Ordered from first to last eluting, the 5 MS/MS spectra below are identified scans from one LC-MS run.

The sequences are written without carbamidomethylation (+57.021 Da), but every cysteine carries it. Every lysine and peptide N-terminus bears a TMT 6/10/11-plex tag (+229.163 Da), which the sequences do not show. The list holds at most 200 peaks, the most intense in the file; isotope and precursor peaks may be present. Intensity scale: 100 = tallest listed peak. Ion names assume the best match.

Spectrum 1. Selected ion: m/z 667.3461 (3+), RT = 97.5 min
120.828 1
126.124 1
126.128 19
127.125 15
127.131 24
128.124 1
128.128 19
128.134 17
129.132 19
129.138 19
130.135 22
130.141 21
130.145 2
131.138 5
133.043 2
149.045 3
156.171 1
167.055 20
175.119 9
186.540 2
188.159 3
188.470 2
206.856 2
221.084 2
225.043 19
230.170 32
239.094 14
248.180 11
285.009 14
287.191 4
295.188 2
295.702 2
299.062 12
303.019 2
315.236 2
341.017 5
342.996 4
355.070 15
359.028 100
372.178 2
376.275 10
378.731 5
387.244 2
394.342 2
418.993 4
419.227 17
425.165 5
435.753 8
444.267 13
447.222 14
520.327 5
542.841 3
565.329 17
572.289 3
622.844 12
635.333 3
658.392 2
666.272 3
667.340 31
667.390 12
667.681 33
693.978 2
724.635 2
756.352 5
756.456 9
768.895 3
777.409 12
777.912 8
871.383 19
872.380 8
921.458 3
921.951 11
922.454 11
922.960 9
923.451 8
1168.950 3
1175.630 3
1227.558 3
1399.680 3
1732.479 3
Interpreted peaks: 376.275 (y1), 520.327 (y3), 387.244 (y5(2+)), 444.267 (y6(2+)), 565.329 (y8(2+)), 622.844 (y9(2+)), 777.409 (y12(2+)), 287.191 (b1), 447.222 (b2), 756.352 (b5), 871.383 (b6), 1227.558 (b9), 756.456 (y5-NH3), 378.731 (y5-NH3(2+)), 435.753 (y6-NH3(2+)), 768.895 (y12-NH3(2+)), 419.227 (a2), 425.165 (internal PPDD), 133.043 (imm. C(cam)), 230.170 (intact tag), 126.124 (reporter), 126.128 (reporter), 127.125 (reporter), 127.131 (reporter), 128.124 (reporter), 128.128 (reporter), 128.134 (reporter), 129.132 (reporter), 129.138 (reporter), 130.135 (reporter), 130.141 (reporter), 130.145 (reporter), 131.138 (reporter), 777.912 (y12(2+) isotope), 872.380 (b6 isotope)
Top candidate: GCPPDDIENPRGSK
Match probability: 0.99

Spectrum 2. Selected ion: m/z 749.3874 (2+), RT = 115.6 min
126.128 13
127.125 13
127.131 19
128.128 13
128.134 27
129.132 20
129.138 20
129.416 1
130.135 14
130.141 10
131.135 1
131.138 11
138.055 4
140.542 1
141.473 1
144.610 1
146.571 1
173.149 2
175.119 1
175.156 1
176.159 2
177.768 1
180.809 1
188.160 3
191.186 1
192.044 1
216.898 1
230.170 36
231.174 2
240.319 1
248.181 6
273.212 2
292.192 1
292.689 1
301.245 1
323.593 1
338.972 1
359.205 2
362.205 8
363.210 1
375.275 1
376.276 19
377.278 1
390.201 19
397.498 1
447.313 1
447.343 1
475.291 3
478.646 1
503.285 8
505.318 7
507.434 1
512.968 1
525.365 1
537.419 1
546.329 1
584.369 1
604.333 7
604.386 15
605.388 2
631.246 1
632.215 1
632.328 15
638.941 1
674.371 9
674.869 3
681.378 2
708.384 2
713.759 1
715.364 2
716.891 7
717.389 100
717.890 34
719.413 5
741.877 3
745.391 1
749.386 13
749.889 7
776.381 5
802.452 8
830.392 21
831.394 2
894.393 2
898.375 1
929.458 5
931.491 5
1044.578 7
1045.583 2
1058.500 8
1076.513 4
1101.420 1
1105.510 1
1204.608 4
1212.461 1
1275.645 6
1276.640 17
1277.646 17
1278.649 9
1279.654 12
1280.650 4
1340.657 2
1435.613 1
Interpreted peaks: 376.276 (y1), 505.318 (y2), 604.386 (y3), 719.413 (y4), 390.201 (b1), 503.285 (b2), 632.328 (b3), 894.393 (b5), 802.452 (y5-CH4SO), 931.491 (y6-CH4SO), 1044.578 (y7-CH4SO), 715.364 (b4-CH4SO), 830.392 (b5-CH4SO), 929.458 (b6-CH4SO), 1058.500 (b7-CH4SO), 362.205 (a1), 475.291 (a2), 604.333 (a3), 717.389 (precursor-CH4SO(2+)), 749.386 (precursor(2+)), 230.170 (intact tag), 126.128 (reporter), 127.125 (reporter), 127.131 (reporter), 128.128 (reporter), 128.134 (reporter), 129.132 (reporter), 129.138 (reporter), 130.135 (reporter), 130.141 (reporter), 131.135 (reporter), 131.138 (reporter), 231.174 (intact tag isotope), 363.210 (a1 isotope), 377.278 (y1 isotope), 605.388 (y3 isotope), 717.890 (precursor-CH4SO(2+) isotope), 749.889 (precursor(2+) isotope), 831.394 (b5-CH4SO isotope), 1045.583 (y7-CH4SO isotope)
Top candidate: CLEM(+15.99)DVEK
Match probability: 0.99

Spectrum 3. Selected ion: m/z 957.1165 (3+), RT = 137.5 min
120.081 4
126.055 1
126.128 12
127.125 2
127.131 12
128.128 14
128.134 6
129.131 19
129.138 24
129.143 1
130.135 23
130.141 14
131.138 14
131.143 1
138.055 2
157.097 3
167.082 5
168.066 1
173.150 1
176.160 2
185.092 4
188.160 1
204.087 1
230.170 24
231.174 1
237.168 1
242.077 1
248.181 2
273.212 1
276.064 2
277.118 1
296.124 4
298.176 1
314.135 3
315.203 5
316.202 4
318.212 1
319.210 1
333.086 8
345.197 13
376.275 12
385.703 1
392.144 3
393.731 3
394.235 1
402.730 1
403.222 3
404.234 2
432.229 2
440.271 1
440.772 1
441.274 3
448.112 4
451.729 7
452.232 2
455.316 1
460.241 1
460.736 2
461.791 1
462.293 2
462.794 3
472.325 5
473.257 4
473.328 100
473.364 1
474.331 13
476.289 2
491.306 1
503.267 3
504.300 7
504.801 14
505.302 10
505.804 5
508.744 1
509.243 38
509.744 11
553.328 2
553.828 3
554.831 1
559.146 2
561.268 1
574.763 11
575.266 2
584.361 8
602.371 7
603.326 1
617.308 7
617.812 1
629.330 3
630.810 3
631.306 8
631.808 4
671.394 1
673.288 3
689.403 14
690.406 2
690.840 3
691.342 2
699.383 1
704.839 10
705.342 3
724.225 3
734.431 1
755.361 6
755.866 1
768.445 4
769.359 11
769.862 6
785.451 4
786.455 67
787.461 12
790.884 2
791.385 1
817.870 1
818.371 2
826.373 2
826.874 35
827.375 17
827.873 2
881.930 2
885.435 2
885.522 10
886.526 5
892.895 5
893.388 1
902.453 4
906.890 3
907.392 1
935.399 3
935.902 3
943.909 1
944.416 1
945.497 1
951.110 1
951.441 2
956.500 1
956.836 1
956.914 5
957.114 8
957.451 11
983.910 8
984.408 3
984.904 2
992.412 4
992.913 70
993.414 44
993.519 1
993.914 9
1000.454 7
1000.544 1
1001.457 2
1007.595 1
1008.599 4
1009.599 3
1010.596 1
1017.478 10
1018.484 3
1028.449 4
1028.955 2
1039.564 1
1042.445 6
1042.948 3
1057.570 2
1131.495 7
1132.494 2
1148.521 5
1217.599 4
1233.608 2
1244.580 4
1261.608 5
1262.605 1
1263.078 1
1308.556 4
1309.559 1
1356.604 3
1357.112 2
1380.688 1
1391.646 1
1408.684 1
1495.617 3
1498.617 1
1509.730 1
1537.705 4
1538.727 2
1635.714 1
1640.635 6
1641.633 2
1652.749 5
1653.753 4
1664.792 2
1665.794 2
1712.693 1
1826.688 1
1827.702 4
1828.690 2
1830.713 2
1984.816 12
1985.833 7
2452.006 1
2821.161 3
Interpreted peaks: 376.275 (y1), 473.328 (y2), 237.168 (y2(2+)), 602.371 (y3), 689.403 (y4), 786.455 (y5), 393.731 (y5(2+)), 885.522 (y6), 1000.544 (y7), 1057.570 (y8), 1217.599 (y9), 1263.078 (y20(2+)), 345.197 (b1), 432.229 (b2), 503.267 (b3), 902.453 (b6), 451.729 (b6(2+)), 1017.478 (b7), 509.243 (b7(2+)), 1148.521 (b8), 574.763 (b8(2+)), 1261.608 (b9), 631.306 (b9(2+)), 704.839 (b10(2+)), 1537.705 (b11), 769.359 (b11(2+)), 1652.749 (b12), 826.874 (b12(2+)), 906.890 (b13(2+)), 935.399 (b14(2+)), 1984.816 (b15), 992.913 (b15(2+)), 1042.445 (b16(2+)), 455.316 (y2-H2O), 584.361 (y3-H2O), 671.394 (y4-H2O), 768.445 (y5-H2O), 1039.564 (y8-H2O), 385.703 (b5-NH3(2+)), 1000.454 (b7-NH3), 1131.495 (b8-NH3), 1244.580 (b9-NH3), 1391.646 (b10-NH3), 1635.714 (b12-NH3), 817.870 (b12-H2O(2+)), 983.910 (b15-H2O(2+)), 404.234 (a2), 1233.608 (a9), 951.110 (precursor-H2O(3+)), 951.441 (precursor-NH3(3+)), 957.114 (precursor(3+)), 157.097 (internal PS-CO), 167.082 (internal PS-H2O), 185.092 (internal PS), 276.064 (internal DC), 277.118 (internal FE), 296.124 (internal PSE-H2O), 314.135 (internal PSE), 333.086 (internal DCG), 392.144 (internal FED), 448.112 (internal DCGD), 120.081 (imm. F), 230.170 (intact tag), 126.128 (reporter), 127.125 (reporter), 127.131 (reporter), 128.128 (reporter), 128.134 (reporter), 129.131 (reporter), 129.138 (reporter), 129.143 (reporter), 130.135 (reporter), 130.141 (reporter), 131.138 (reporter), 131.143 (reporter), 231.174 (intact tag isotope), 394.235 (y5(2+) isotope), 452.232 (b6(2+) isotope), 474.331 (y2 isotope), 509.744 (b7(2+) isotope), 575.266 (b8(2+) isotope), 631.808 (b9(2+) isotope), 690.406 (y4 isotope), 705.342 (b10(2+) isotope), 769.862 (b11(2+) isotope), 787.461 (y5 isotope), 818.371 (b12-H2O(2+) isotope), 827.375 (b12(2+) isotope), 827.873 (b12(2+) 2nd isotope), 886.526 (y6 isotope), 907.392 (b13(2+) isotope), 935.902 (b14(2+) isotope), 957.451 (precursor(3+) isotope), 984.408 (b15-H2O(2+) isotope), 984.904 (b15-H2O(2+) 2nd isotope), 993.414 (b15(2+) isotope), 993.914 (b15(2+) 2nd isotope), 1001.457 (b7-NH3 isotope), 1018.484 (b7 isotope), 1042.948 (b16(2+) isotope), 1132.494 (b8-NH3 isotope), 1262.605 (b9 isotope), 1653.753 (b12 isotope), 1985.833 (b15 isotope)
Top candidate: DSAQRDDMIFEDCGDVPSEPK
Match probability: 0.99

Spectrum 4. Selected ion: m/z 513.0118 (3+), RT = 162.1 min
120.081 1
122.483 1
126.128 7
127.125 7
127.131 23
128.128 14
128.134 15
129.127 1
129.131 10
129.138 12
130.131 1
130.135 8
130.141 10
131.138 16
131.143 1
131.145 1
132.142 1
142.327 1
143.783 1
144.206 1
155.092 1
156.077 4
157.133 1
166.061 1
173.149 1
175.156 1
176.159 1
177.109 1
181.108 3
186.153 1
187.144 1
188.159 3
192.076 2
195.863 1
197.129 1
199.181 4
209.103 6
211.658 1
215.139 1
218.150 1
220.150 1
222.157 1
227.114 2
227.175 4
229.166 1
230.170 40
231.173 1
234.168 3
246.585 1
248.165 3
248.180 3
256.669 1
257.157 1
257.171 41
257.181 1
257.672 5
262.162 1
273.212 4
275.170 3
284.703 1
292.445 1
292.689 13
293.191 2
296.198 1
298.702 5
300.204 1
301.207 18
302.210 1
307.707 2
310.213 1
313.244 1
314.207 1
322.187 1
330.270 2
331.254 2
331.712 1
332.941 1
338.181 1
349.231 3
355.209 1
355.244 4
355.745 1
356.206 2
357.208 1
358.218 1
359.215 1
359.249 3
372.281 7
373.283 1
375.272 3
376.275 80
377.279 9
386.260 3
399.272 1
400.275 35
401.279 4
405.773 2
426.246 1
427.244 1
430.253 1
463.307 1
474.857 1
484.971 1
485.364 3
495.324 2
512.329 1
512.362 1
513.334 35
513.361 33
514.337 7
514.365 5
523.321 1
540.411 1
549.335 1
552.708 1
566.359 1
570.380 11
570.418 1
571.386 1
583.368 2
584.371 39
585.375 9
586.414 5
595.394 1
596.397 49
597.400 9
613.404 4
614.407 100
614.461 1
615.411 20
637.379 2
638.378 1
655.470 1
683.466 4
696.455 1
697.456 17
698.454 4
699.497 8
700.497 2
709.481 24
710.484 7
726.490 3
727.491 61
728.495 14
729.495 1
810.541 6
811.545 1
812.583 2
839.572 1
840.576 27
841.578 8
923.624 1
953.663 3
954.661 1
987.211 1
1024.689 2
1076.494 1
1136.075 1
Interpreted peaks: 376.275 (y1), 257.171 (y2(2+)), 584.371 (y3), 292.689 (y3(2+)), 697.456 (y4), 349.231 (y4(2+)), 810.541 (y5), 405.773 (y5(2+)), 923.624 (y6), 301.207 (b1), 400.275 (b2), 614.407 (b4), 727.491 (b5), 840.576 (b6), 953.663 (b7), 1024.689 (b8), 359.249 (y1-NH3), 495.324 (y2-H2O), 566.359 (y3-H2O), 596.397 (b4-H2O), 709.481 (b5-H2O), 273.212 (a1), 372.281 (a2), 485.364 (a3), 586.414 (a4), 699.497 (a5), 812.583 (a6), 181.108 (internal AH-CO), 187.144 (internal LT-CO), 197.129 (internal LT-H2O), 199.181 (internal IL-CO), 209.103 (internal AH), 215.139 (internal LT), 227.175 (internal IL), 296.198 (internal VLT-H2O), 314.207 (internal VLT), 322.187 (internal LAH), 230.170 (intact tag), 126.128 (reporter), 127.125 (reporter), 127.131 (reporter), 128.128 (reporter), 128.134 (reporter), 129.127 (reporter), 129.131 (reporter), 129.138 (reporter), 130.131 (reporter), 130.135 (reporter), 130.141 (reporter), 131.138 (reporter), 131.143 (reporter), 131.145 (reporter), 132.142 (reporter isotope), 231.173 (intact tag isotope), 257.672 (y2(2+) isotope), 293.191 (y3(2+) isotope), 302.210 (b1 isotope), 373.283 (a2 isotope), 377.279 (y1 isotope), 401.279 (b2 isotope), 585.375 (y3 isotope), 597.400 (b4-H2O isotope), 615.411 (b4 isotope), 698.454 (y4 isotope), 700.497 (a5 isotope), 710.484 (b5-H2O isotope), 728.495 (b5 isotope), 729.495 (b5 2nd isotope), 811.545 (y5 isotope), 841.578 (b6 isotope), 954.661 (b7 isotope)
Top candidate: AVLTILLAHK
Match probability: 0.99

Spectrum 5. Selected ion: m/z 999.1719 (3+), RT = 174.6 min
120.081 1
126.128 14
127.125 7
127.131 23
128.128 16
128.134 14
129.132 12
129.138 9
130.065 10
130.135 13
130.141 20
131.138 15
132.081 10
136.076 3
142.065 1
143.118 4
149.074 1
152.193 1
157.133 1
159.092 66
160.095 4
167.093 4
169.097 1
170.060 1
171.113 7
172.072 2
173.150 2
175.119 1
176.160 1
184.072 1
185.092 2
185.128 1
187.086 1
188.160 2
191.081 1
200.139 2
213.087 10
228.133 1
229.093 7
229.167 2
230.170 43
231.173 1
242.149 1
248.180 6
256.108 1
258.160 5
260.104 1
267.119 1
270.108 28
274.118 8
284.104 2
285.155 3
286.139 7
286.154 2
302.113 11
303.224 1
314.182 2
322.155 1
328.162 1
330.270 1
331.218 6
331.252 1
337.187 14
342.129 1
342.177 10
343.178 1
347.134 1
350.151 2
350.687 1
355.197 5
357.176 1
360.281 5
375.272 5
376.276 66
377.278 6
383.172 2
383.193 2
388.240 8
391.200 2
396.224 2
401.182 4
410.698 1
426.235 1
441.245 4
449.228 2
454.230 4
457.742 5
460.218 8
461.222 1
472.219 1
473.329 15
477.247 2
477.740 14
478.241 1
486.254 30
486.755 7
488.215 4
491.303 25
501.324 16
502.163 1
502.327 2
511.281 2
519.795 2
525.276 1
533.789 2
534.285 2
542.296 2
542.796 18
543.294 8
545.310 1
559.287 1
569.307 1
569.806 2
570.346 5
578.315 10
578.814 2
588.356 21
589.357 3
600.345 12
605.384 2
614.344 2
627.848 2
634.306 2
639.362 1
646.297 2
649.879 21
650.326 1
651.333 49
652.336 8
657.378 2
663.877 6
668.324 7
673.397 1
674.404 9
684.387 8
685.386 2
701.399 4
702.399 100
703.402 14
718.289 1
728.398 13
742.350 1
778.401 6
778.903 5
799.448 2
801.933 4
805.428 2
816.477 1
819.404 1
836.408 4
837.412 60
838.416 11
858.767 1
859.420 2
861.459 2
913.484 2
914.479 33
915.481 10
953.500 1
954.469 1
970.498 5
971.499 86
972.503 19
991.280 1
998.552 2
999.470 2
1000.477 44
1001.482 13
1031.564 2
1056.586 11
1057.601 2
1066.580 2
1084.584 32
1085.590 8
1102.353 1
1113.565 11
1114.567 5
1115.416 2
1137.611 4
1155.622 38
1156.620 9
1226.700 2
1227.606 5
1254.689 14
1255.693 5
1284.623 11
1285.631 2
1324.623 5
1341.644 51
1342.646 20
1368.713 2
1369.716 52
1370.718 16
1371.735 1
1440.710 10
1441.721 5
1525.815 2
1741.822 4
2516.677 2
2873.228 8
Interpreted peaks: 376.276 (y1), 491.303 (y2), 651.333 (y3), 837.412 (y4), 1113.565 (y6), 1227.606 (y7), 1284.623 (y8), 1341.644 (y9), 1440.710 (y10), 1741.822 (y12), 331.218 (b1), 388.240 (b2), 501.324 (b3), 588.356 (b4), 702.399 (b5), 799.448 (b6), 914.479 (b7), 971.499 (b8), 1084.584 (b9), 1155.622 (b10), 1254.689 (b11), 1369.716 (b12), 634.306 (y3-NH3), 819.404 (y4-H2O), 410.698 (y4-NH3(2+)), 1324.623 (y9-NH3), 570.346 (b4-H2O), 684.387 (b5-H2O), 954.469 (b8-NH3), 1066.580 (b9-H2O), 1137.611 (b10-H2O), 303.224 (a1), 473.329 (a3), 674.404 (a5), 1056.586 (a9), 1226.700 (a11), 143.118 (internal GL-CO), 157.133 (internal LA-CO), 171.113 (internal GL), 172.072 (internal GN), 185.092 (internal PD-CO), 185.128 (internal LA), 200.139 (internal NL-CO), 213.087 (internal PD), 228.133 (internal NL), 229.093 (internal GGN), 242.149 (internal GLA), 258.160 (internal WV-CO), 270.108 (internal PDG), 274.118 (internal DW-CO), 285.155 (internal GNL), 286.139 (internal DGL), 286.154 (internal WV), 302.113 (internal DW), 322.155 (internal YW-CO), 328.162 (internal VGGN), 342.177 (internal GGNL), 343.178 (internal WVG), 350.151 (internal YW), 357.176 (internal DGLA), 383.193 (internal PDGL), 391.200 (internal NLY), 401.182 (internal VDW), 454.230 (internal PDGLA), 472.219 (internal AVDW), 136.076 (imm. Y), 159.092 (imm. W), 230.170 (intact tag), 126.128 (reporter), 127.125 (reporter), 127.131 (reporter), 128.128 (reporter), 128.134 (reporter), 129.132 (reporter), 129.138 (reporter), 130.135 (reporter), 130.141 (reporter), 131.138 (reporter), 160.095 (imm. W isotope), 231.173 (intact tag isotope), 377.278 (y1 isotope), 502.327 (b3 isotope), 589.357 (b4 isotope), 652.336 (y3 isotope), 685.386 (b5-H2O isotope), 703.402 (b5 isotope), 838.416 (y4 isotope), 915.481 (b7 isotope), 972.503 (b8 isotope), 1085.590 (b9 isotope), 1114.567 (y6 isotope), 1156.620 (b10 isotope), 1255.693 (b11 isotope), 1285.631 (y8 isotope), 1342.646 (y9 isotope), 1370.718 (b12 isotope), 1441.721 (y10 isotope)
Top candidate: TGLSNPDGLAVDWVGGNLYWCDK
Match probability: 0.99

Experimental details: The material is from Homo sapiens. Sample conditions: material: lung tissue; clinical group: never-smoker lung adenocarcinoma without EGFR or ALK alteration; extract: tryptic peptides, high-pH reversed-phase fraction, global proteome; fraction: 23. Protease used: trypsin. Spectra from Q Exactive, fragmentation method HCD.